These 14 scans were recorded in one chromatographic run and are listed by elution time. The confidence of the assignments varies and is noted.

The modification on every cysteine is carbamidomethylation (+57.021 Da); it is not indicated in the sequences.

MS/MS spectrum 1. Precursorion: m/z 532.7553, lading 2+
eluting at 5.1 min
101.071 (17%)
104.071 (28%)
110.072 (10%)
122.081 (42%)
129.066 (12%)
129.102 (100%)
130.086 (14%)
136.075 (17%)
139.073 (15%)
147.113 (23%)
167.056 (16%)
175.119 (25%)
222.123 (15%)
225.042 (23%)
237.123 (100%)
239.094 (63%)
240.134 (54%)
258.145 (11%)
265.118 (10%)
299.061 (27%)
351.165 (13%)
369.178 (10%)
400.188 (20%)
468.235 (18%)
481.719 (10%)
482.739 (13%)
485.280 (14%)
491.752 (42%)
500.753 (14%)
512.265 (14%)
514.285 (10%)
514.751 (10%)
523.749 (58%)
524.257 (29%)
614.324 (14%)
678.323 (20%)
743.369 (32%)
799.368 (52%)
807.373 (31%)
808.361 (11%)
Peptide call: EKEEQVM[Oxidation]R
Certainty: 85%
Next best: something unlisted (15%)
Chemical formula: C42H73N13O17S; Monoisotopic mass: 1063.4968 Da; Mass error: -0.7 ppm; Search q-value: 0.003
Peak assignments:
y1 +R 175.119
y5 678.323
y6 +E 807.373
y7²⁺ +K 468.235
b2 +EK 258.145
b6 743.369
y4-CH4SO 485.280
y5-CH4SO 614.324
b2-H2O 240.134
b3-H2O 369.178
precursor-H2O²⁺ 523.749
imm(Q) 101.071

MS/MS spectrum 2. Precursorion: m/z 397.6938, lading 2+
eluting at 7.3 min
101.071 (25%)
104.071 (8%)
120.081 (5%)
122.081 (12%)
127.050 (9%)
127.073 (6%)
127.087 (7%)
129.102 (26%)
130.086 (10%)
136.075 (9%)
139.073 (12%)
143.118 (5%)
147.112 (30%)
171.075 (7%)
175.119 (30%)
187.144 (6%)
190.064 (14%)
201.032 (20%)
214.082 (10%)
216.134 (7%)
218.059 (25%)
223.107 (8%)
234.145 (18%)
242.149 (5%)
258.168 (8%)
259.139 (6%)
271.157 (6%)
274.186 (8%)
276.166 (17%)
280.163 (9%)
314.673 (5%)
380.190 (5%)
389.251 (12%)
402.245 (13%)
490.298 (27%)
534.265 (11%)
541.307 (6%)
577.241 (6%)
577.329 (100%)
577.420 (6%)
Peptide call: GCSTITR
Certainty: 90%
Chemical formula: C30H55N11O12S; Monoisotopic mass: 793.3752 Da; Mass error: -2.8 ppm; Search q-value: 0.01
Peak assignments:
y1 +R 175.119
y2 +T 276.166
y3 +I 389.251
y4 +T 490.298
y5 +S 577.329
b2 +GC 218.059
y2-NH3 259.139
y5-H2O²⁺ 280.163
a2 190.064

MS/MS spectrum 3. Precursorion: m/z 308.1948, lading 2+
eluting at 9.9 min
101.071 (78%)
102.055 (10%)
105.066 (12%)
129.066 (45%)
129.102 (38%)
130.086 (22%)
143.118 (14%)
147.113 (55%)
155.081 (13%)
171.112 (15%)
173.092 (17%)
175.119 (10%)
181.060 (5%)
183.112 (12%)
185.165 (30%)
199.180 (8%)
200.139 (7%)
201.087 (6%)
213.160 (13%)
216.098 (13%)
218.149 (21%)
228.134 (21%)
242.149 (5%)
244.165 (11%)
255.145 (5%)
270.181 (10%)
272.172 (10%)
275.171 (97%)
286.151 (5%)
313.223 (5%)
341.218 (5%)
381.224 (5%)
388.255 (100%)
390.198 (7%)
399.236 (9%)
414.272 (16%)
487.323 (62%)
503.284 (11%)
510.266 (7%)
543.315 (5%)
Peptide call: GAVLGAK
Certainty: 40%
Next best: GAVIGAK (40%); something unlisted (20%)
I/L variants: identical fragment masses.
Peak assignments for the first candidate:
y1 +K 147.113
y2 +A 218.149
y3 +G 275.171
y4 +L 388.255
y5 +V 487.323
y5²⁺ 244.165
b2 +GA 129.066
b3 +V 228.134
b4 +L 341.218
y1-H2O 129.102
y1-NH3 130.086
a2 101.071
a3 200.139
a4 313.223
internal-AV-CO 143.118
internal-AV 171.112
internal-VL-CO 185.165
internal-VL 213.160
internal-LGA 242.149
internal-VLG 270.181

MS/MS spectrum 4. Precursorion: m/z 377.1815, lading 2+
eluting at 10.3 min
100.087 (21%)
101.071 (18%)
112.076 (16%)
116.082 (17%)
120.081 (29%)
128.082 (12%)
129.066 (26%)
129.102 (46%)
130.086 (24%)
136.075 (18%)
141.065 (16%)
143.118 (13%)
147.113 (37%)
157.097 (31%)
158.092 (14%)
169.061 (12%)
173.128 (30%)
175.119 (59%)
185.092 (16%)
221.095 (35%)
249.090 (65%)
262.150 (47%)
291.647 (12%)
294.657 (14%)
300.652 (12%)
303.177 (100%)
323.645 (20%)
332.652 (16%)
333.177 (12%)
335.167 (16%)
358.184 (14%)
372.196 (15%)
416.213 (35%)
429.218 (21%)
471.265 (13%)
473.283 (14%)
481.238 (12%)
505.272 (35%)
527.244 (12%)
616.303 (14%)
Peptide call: M[Oxidation]TAATSR
Certainty: 30%
Next best: something unlisted (70%)
Peak assignments:
y1 +R 175.119
y2 +S 262.150
y5 +AAT 505.272
b2 +M[Oxidation]T 249.090
y1-NH3 158.092
y6-H2O²⁺ 294.657
b2-CH4SO 185.092
a2 221.095

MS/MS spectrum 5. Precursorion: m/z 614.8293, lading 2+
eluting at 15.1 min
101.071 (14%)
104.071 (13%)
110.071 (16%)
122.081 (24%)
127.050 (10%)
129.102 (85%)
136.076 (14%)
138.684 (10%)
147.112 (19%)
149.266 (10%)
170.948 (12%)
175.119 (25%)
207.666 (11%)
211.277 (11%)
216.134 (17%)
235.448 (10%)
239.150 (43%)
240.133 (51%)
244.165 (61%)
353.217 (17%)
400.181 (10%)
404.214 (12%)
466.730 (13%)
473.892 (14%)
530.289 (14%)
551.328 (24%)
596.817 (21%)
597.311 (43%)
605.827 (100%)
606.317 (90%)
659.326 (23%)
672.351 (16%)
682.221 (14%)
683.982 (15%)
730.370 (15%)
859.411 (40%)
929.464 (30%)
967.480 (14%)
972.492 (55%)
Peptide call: QKLEAEQGTPK
Certainty: 99%
Chemical formula: C52H89N15O19; Monoisotopic mass: 1227.6459 Da; Mass error: -1.5 ppm; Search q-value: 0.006
Peak assignments:
y1 +K 147.112
y2 +P 244.165
y5 +QGT 530.289
y6 +E 659.326
y7 +A 730.370
y8 +E 859.411
y9 +L 972.492
y1-H2O 129.102
b2-H2O 239.150
b2-NH3 240.133
b3-NH3 353.217
b9-H2O 967.480
a1 101.071
precursor-H2O²⁺ 605.827
precursor-NH3²⁺ 606.317

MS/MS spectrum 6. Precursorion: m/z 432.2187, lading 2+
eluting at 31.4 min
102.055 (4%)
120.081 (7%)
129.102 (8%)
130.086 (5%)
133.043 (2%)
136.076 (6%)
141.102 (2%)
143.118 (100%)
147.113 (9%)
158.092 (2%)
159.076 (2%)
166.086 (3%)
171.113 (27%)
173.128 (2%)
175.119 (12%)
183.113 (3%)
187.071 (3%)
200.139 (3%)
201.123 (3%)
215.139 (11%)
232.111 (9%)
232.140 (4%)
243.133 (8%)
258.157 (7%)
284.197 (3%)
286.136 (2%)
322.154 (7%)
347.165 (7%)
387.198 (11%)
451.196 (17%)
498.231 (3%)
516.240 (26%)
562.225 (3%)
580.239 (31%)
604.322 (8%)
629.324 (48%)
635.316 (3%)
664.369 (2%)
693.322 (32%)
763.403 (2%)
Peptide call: GILEEM[Oxidation]R
Certainty: 85%
Next best: something unlisted (15%)
Chemical formula: C35H62N10O13S; Monoisotopic mass: 862.4219 Da; Mass error: +1.1 ppm; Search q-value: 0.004
Peak assignments:
y1 +R 175.119
y2 +M[Oxidation] 322.154
y3 +E 451.196
y4 +E 580.239
y5 +L 693.322
y5²⁺ 347.165
b2 +GI 171.113
b3 +L 284.197
y1-NH3 158.092
y2-CH4SO 258.157
y3-CH4SO 387.198
y4-CH4SO 516.240
y4-H2O 562.225
y5-CH4SO 629.324
a2 143.118
internal-LE-CO 215.139
internal-LE 243.133
imm(E) 102.055

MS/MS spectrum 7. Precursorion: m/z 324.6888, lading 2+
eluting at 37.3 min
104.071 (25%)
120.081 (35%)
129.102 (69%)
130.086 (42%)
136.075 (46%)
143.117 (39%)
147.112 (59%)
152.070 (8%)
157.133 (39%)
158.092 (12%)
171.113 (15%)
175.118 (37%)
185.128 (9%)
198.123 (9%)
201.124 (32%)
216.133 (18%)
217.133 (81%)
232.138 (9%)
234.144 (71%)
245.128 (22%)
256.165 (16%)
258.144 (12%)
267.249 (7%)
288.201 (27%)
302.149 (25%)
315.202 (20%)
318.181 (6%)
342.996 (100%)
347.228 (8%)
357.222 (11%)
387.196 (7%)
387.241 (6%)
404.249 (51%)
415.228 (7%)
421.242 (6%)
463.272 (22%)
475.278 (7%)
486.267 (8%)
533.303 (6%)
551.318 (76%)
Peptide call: not identified

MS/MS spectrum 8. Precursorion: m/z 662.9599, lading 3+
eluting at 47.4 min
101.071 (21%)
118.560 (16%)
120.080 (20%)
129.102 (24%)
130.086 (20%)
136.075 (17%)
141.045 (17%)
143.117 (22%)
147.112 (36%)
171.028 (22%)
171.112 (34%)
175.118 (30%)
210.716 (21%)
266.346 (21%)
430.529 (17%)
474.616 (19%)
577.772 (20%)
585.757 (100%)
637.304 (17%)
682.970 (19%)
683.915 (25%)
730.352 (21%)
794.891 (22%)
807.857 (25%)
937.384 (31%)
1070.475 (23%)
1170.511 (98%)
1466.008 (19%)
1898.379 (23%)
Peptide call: LGDSDTEVPHQCQDMVR
Certainty: 90%
Chemical formula: C79H127N25O31S2; Monoisotopic mass: 1985.8571 Da; Mass error: +0.4 ppm; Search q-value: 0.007
Peak assignments:
y1 +R 175.118
y9 1170.511
y9²⁺ 585.757
y13²⁺ 807.857
y16²⁺ +GDS 937.384
b2 +LG 171.112
a2 143.117
imm(Q) 101.071

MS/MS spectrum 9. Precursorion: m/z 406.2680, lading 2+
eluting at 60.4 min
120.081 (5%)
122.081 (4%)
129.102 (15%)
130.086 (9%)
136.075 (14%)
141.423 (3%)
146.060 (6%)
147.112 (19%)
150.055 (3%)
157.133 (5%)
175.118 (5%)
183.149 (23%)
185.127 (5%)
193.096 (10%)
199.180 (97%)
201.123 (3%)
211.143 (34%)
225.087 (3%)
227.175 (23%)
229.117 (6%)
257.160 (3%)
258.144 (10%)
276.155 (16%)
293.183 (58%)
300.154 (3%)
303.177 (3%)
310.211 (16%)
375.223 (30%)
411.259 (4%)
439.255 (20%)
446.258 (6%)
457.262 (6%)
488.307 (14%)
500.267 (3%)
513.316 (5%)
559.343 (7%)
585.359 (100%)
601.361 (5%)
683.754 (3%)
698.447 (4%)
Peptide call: LLPLVEK
Certainty: 95%
Chemical formula: C39H70N8O10; Monoisotopic mass: 810.5215 Da; Mass error: -0.1 ppm; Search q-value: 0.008
Peak assignments:
y1 +K 147.112
y2 +E 276.155
y3 +V 375.223
y4 +L 488.307
y5 +P 585.359
y5²⁺ 293.183
y6 +L 698.447
b2 +LL 227.175
y1-H2O 129.102
y1-NH3 130.086
y2-H2O 258.144
a2 199.180
internal-LP-CO 183.149
internal-VE-CO 201.123
internal-LP 211.143
internal-VE 229.117
internal-PLV 310.211
internal-PLVE 439.255

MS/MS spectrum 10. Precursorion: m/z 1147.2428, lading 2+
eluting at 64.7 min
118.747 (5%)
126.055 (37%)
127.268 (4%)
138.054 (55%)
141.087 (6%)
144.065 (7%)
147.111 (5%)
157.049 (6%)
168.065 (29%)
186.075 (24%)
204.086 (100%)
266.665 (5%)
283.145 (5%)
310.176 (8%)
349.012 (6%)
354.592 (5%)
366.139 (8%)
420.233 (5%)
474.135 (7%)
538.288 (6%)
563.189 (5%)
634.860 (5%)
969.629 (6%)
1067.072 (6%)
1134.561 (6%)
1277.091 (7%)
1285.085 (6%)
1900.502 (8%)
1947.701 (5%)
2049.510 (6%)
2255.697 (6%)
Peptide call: unidentified

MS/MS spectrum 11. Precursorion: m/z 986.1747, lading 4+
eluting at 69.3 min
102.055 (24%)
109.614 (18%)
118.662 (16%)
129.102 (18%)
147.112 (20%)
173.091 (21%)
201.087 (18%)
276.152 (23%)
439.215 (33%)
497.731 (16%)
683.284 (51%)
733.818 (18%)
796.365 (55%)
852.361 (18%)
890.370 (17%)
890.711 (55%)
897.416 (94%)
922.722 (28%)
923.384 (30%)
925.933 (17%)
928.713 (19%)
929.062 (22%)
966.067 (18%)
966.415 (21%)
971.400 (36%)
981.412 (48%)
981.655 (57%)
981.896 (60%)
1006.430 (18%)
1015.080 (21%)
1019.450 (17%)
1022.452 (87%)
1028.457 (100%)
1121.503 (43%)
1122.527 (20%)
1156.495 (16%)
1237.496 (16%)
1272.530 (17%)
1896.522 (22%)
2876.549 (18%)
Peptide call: unknown

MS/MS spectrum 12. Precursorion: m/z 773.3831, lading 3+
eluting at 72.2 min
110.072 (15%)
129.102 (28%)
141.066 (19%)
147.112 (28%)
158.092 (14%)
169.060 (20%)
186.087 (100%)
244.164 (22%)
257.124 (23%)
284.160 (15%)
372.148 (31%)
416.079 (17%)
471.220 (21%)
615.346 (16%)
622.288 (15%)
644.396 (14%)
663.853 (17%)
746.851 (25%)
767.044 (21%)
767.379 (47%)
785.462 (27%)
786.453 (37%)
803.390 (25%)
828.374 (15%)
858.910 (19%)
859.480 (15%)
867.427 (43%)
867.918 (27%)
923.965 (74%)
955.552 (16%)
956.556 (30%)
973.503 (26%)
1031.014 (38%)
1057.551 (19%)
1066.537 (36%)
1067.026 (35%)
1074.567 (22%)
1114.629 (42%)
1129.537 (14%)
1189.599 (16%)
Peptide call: unassigned

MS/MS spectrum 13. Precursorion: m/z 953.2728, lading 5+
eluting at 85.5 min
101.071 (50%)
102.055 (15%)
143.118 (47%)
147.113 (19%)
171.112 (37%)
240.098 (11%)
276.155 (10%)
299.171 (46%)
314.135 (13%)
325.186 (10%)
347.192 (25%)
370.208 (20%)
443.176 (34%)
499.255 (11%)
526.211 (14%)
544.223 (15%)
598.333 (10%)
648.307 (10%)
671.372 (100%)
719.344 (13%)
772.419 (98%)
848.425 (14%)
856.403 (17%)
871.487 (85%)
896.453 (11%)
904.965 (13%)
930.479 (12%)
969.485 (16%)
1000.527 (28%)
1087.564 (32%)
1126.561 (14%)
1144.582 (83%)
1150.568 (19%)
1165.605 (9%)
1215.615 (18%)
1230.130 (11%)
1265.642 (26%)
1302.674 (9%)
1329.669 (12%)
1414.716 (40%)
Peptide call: no reliable match

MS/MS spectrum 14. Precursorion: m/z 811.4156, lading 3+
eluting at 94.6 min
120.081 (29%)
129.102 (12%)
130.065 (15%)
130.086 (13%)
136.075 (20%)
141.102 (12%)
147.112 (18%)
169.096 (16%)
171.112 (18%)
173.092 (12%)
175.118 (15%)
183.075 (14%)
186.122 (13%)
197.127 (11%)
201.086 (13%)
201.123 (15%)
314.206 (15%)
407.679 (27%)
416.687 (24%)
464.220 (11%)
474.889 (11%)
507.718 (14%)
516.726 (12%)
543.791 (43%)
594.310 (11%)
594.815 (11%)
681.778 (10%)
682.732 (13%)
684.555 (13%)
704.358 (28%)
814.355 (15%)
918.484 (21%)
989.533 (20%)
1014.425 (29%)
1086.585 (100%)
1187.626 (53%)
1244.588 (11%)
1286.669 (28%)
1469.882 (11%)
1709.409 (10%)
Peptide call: not identified

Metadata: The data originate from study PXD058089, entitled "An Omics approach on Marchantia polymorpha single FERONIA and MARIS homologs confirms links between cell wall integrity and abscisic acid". Source species: Marchantia polymorpha. The sample: run type: fraction series; material: thallus with rhizoids; pooled conditions: Tak-1, Tak-2, Mpfer-1, Mpmri-1; extract: strong cation exchange fractionation; fraction: SCX fraction 6. The digestion used trypsin. Mass spectrometer Q Exactive Plus, fragmentation HCD.